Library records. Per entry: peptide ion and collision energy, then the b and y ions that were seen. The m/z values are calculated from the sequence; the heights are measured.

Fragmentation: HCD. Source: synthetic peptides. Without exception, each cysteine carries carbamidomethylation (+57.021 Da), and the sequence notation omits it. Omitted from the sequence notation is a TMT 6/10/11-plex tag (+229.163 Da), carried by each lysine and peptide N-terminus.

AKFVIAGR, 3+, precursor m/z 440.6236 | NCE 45
175.119[10000] = y1;232.140[1801] = y2
301.207[2700] = b1;303.178[2900] = y3
329.736[4399] = b2++;403.270[8999] = b3++
416.262[3101] = y4;452.805[4500] = b4++
509.347[500] = b5++;510.332[300] = y7++
515.330[2300] = y5;662.398[2200] = y6
805.534[500] = b3;904.602[200] = b4

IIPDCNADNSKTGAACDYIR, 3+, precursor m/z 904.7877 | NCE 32
175.119[2500] = y1;343.254[7500] = b1
451.266[5835] = y3;456.338[10000] = b2
668.418[3333] = b4;792.904[6665] = y12++
843.948[1666] = b11++;925.420[833] = y8
1022.973[2500] = y16++;1128.556[1666] = b8
1129.012[5000] = y18++;1131.548[2500] = b17++
1185.554[1666] = y19++

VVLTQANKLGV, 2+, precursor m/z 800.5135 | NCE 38
329.239[10000] = b1;428.307[7002] = b2
541.391[4099] = b3;642.439[1801] = b4
645.450[1200] = y4;656.921[4700] = b8++
713.463[2000] = b9++;741.974[1300] = b10++
759.493[1801] = y5;770.497[1801] = b5
830.530[2200] = y6;841.534[1801] = b6
955.577[900] = b7;958.588[1400] = y7
1059.636[2300] = y8;1172.720[2100] = y9
1271.788[2300] = y10

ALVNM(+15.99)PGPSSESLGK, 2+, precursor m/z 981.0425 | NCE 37
301.207[7598] = b1;376.276[2200] = y1
414.291[10000] = b2;433.297[4900] = y2
513.360[6299] = b3;517.290[400] = y8++
545.801[100] = y9++;546.381[2000] = y3
594.327[1200] = y10++;627.403[9702] = b4
633.413[3601] = y4;762.456[1400] = y5
774.438[1400] = b5;849.488[1600] = y6
928.512[300] = b7;936.520[600] = y7
1033.573[2800] = y8;1090.594[1801] = y9
1187.647[7402] = y10;1334.682[100] = y11
1448.725[200] = y12

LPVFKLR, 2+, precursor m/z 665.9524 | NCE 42
175.119[4500] = y1;288.203[600] = y2
343.254[9600] = b1;396.768[200] = y4++
440.307[800] = b2;494.829[3201] = y6++
522.354[300] = b5++;539.375[1100] = b3
645.461[600] = y3;686.444[800] = b4
792.529[800] = y4;891.598[500] = y5
988.651[10000] = y6;1043.702[200] = b5

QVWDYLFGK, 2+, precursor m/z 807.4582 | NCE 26
358.229[5298] = b1;376.276[1400] = y1
433.297[3799] = y2;457.297[6099] = b2
580.366[3701] = y3;643.377[1801] = b3
693.450[2100] = y4;758.403[10000] = b4
856.513[8901] = y5;921.467[1700] = b5
971.540[2600] = y6;1034.551[2700] = b6
1157.619[4800] = y7;1181.619[2100] = b7
1238.641[700] = b8;1256.688[3999] = y8

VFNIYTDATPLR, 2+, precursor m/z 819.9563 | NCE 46
175.119[8701] = y1;288.203[400] = y2
329.239[7598] = b1;385.256[3000] = y3
476.307[4199] = b2;486.303[700] = y4
557.341[6401] = y5;590.350[10000] = b3
672.367[600] = y6;703.434[3999] = b4
773.415[300] = y7;866.497[900] = b5
936.479[500] = y8;967.545[200] = b6
1049.563[300] = y9;1082.572[1200] = b7
1153.609[200] = b8;1163.605[200] = y10
1310.674[300] = y11